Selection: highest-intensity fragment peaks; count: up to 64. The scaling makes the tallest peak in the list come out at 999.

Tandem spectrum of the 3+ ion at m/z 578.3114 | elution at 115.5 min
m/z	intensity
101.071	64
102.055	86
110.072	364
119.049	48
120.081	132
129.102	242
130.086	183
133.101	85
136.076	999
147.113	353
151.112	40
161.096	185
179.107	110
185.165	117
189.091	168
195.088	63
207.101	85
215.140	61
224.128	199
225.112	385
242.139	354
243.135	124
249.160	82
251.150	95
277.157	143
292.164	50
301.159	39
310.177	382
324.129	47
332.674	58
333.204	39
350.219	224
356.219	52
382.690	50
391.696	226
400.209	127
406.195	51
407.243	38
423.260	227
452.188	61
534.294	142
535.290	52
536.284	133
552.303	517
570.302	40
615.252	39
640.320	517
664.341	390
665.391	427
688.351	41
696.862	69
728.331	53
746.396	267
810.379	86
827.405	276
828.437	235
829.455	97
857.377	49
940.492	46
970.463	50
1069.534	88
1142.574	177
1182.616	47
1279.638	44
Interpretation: (+42.01)-AKVLHGEQYLELYK
ID confidence: 90%
Chemical formula: C81H125N19O23 | Theoretical neutral mass: 1731.9196 Da | Mass error: -4.2 ppm | Intensity explained: 60% | Bond coverage: 9 of 13 | From protein: Peroxisomal multifunctional enzyme type 2 (HSD17B4, P51659) | Residues: 402-415 | Precursor neutral mass: 1731.912 Da
Interpreted peaks: immonium Q = 101.071 | immonium E = 102.055 | immonium H = 110.072 | y1-H2O = 129.102 | y1-NH3 = 130.086 | immonium Y = 136.076 | y1 = 147.113 | internal HG = 195.088 | internal LE-CO = 215.140 | internal LE = 243.135 | internal YL-CO = 249.160 | internal LH = 251.150 | internal YL = 277.157 | y2-H2O = 292.164 | y2 = 310.177 | internal HGE = 324.129 | internal VLH = 350.219 | internal LEL = 356.219 | internal YLE = 406.195 | internal VLHG = 407.243 | y3 = 423.260 | internal HGEQ = 452.188 | y4-H2O = 534.294 | y4 = 552.303 | y10++ = 640.320 | y5 = 665.391 | y11-NH3++ = 688.351 | y11++ = 696.862 | y12++ = 746.396 | y9 = 1142.574 | y10 = 1279.638

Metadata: This one is from Homo sapiens. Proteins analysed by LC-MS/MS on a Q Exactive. Experimental condition: method: Q Exactive, LC-MS/MS. Fragmentation was done with HCD.